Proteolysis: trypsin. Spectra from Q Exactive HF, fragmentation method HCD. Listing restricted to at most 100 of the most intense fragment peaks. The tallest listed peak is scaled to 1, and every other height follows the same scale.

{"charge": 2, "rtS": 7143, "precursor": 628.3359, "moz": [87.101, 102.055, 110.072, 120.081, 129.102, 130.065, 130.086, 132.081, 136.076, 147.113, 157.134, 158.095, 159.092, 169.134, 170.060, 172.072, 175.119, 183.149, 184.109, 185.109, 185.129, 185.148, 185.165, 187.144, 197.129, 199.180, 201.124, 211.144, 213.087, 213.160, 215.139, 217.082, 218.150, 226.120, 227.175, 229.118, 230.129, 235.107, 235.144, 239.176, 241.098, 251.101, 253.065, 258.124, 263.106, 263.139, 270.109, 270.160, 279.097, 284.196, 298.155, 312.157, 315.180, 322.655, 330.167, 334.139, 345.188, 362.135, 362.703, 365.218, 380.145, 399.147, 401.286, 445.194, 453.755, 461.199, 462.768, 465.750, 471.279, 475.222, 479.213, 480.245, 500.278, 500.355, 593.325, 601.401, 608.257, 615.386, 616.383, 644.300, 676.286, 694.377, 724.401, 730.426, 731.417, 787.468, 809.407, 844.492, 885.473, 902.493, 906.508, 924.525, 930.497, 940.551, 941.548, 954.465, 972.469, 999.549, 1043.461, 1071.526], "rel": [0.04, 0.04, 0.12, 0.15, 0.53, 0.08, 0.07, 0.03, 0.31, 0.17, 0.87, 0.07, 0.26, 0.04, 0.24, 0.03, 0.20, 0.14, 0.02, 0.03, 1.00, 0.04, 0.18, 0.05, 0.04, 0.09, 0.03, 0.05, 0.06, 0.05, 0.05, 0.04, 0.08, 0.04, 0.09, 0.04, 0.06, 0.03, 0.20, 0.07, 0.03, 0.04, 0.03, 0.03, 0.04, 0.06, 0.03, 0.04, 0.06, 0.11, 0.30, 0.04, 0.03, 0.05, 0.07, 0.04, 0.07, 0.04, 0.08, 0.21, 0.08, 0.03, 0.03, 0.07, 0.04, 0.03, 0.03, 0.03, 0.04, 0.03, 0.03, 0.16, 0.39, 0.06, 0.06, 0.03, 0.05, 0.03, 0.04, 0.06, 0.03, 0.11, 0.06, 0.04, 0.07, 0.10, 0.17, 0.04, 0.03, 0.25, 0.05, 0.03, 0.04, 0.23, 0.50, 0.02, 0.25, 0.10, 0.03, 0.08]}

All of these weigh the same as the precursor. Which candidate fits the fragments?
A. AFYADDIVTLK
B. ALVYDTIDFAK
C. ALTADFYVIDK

Chosen: B (ALVYDTIDFAK).

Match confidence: 99%
Labelled peaks: 120.081 Imm-F; 129.102 y1-H2O; 130.086 y1-NH3; 136.076 Imm-Y; 147.113 y1; 157.134 a2; 185.129 b2; 201.124 y2-NH3; 218.150 y2; 284.196 b3; 312.157 int(DTI-H2O); 330.167 int(DTI); 334.139 int(DFA); 362.135 int(YDT-H2O); 365.218 y3; 380.145 int(YDT); 445.194 int(DTID); 479.213 int(VYDT); 480.245 y4; 593.325 y5; 694.377 y6; 809.407 y7; 954.465 y8-H2O; 972.469 y8; 1071.526 y9